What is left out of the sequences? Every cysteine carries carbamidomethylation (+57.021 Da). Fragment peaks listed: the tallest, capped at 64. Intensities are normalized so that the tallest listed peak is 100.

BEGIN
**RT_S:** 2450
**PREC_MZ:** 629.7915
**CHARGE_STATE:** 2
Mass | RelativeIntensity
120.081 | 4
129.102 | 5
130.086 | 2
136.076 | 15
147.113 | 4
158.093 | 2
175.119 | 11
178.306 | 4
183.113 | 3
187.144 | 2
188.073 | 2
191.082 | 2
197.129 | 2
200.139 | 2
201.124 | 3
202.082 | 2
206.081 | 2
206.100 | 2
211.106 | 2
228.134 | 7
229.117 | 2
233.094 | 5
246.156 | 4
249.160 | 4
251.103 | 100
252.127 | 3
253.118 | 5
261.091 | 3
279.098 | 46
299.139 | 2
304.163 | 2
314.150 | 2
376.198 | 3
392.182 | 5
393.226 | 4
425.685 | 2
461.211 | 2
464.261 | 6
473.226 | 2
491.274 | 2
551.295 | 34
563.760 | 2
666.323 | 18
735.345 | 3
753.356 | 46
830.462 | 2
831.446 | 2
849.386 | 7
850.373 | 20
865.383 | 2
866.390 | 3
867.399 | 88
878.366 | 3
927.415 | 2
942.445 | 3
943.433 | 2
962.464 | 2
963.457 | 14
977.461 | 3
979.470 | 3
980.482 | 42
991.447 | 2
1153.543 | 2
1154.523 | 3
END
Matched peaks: 175.12 (y1), 246.16 (y2), 393.23 (y3), 464.26 (y4), 551.30 (y5), 666.32 (y6), 753.36 (y7), 867.40 (y8), 980.48 (y9), 279.10 (b2), 392.18 (b3), 158.09 (y1-NH3), 376.20 (y3-NH3), 735.35 (y7-H2O), 849.39 (y8-H2O), 850.37 (y8-NH3), 425.69 (y8-NH3++), 962.46 (y9-H2O), 963.46 (y9-NH3), 563.76 (y10-NH3++), 261.09 (b2-H2O), 251.10 (a2), 200.14 (int LN-CO), 202.08 (int NS), 228.13 (int LN), 120.08 (Imm-F), 136.08 (Imm-Y)
Call: DYLNSDSAFAR
Assignment confidence: 99%
Elemental formula: C54H79N15O20
Monoisotopic mass: 1257.5626 Da
Precursor mass error: +4.7 ppm
Matched intensity: 84%
Neutral mass: 1257.568 Da
Residues the ladder does not order: D1-Y2

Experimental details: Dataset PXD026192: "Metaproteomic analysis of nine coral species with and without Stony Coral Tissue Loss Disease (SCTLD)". Sample details: organism: Colpophyllia natans; material: coral nubbin (tissue with skeleton). The proteins were cleaved with trypsin. Tandem mass spectra were obtained on Orbitrap Fusion Lumos.